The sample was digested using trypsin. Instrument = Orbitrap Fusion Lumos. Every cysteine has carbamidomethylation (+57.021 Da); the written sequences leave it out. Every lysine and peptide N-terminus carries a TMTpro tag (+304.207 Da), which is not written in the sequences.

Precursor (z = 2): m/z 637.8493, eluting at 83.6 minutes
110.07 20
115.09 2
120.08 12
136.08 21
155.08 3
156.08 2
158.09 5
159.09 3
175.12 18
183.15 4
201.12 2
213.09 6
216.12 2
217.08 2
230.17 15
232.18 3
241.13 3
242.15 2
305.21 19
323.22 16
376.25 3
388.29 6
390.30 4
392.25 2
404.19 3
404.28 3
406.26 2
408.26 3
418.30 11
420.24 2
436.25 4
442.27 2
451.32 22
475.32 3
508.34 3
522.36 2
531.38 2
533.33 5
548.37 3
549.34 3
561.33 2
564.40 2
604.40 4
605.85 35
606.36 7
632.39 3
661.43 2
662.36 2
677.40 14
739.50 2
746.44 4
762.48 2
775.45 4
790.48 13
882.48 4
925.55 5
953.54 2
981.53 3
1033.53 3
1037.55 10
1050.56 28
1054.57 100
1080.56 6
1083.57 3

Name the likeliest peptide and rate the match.
MLGALYM[Oxidation]R
ID confidence: confident, 99%

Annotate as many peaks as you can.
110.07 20 ?
115.09 2 ?
120.08 12 ?
136.08 21 imm(Y)
155.08 3 ?
156.08 2 ?
158.09 5 y1-NH3
159.09 3 ?
175.12 18 y1
183.15 4 ?
201.12 2 ?
213.09 6 ?
216.12 2 ?
217.08 2 ?
230.17 15 ?
232.18 3 ?
241.13 3 ?
242.15 2 ?
305.21 19 whole tag
323.22 16 ?
376.25 3 ?
388.29 6 ?
390.30 4 ?
392.25 2 ?
404.19 3 ?
404.28 3 ?
406.26 2 ?
408.26 3 a1
418.30 11 ?
420.24 2 ?
436.25 4 b1
442.27 2 ?
451.32 22 ?
475.32 3 ?
508.34 3 ?
522.36 2 ?
531.38 2 ?
533.33 5 ?
548.37 3 ?
549.34 3 b2
561.33 2 ?
564.40 2 ?
604.40 4 ?
605.85 35 prec-CH4SO²⁺
606.36 7 b3
632.39 3 ?
661.43 2 ?
662.36 2 y6-CH4SO
677.40 14 b4
739.50 2 ?
746.44 4 ?
762.48 2 a5
775.45 4 y7-CH4SO
790.48 13 b5
882.48 4 ?
925.55 5 a6
953.54 2 b6
981.53 3 ?
1033.53 3 ?
1037.55 10 ?
1050.56 28 ?
1054.57 100 ?
1080.56 6 ?
1083.57 3 ?

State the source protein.
Pre-mRNA-splicing factor 38A (Prpf38a, Q4FK66), residues 101 to 108.

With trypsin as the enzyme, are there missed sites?
It has none.